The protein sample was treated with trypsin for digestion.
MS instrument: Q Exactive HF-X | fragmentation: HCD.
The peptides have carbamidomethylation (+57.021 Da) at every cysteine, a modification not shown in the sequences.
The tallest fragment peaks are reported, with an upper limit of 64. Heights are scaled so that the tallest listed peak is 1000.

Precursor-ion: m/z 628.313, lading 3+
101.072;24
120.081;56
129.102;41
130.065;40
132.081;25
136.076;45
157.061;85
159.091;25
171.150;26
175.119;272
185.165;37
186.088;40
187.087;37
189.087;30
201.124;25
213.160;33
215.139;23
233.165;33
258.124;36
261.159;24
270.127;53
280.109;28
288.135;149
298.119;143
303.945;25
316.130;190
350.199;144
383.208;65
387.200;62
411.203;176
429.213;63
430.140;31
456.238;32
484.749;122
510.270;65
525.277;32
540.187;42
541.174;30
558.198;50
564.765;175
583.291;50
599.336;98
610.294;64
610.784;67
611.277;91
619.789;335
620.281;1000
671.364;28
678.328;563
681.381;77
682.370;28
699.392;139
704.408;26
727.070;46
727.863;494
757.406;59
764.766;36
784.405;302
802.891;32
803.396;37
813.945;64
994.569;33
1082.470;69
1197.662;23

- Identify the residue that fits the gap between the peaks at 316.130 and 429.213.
  The observed gap, 113.083, agrees with the residue mass of leucine or isoleucine (L/I), 113.084.

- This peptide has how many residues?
  A total of 16 residues.

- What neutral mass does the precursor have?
  It is 1881.917 Da, since (m/z − 1.00728) × 3 gives that value.

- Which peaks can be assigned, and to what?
  m/z 175.119: y1
m/z 387.200: y3
m/z 699.392: y6
m/z 350.199: y6++
m/z 456.238: y8++
m/z 484.749: y9++
m/z 564.765: y10++
m/z 678.328: y12++
m/z 727.863: y13++
m/z 784.405: y14++
m/z 316.130: b2
m/z 429.213: b3
m/z 583.291: y5-NH3
m/z 681.381: y6-H2O
m/z 682.370: y6-NH3
m/z 619.789: y11-H2O++
m/z 620.281: y11-NH3++
m/z 298.119: b2-H2O
m/z 411.203: b3-H2O
m/z 510.270: b4-H2O
m/z 288.135: a2
m/z 185.165: IV-CO internal
m/z 213.160: IV internal
m/z 430.140: CGPD internal
m/z 525.277: PDVGR internal
m/z 101.072: Imm-Q
m/z 159.091: Imm-W

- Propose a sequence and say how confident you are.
  EWIVVQCGPDVGRPDR
Match confidence: 99%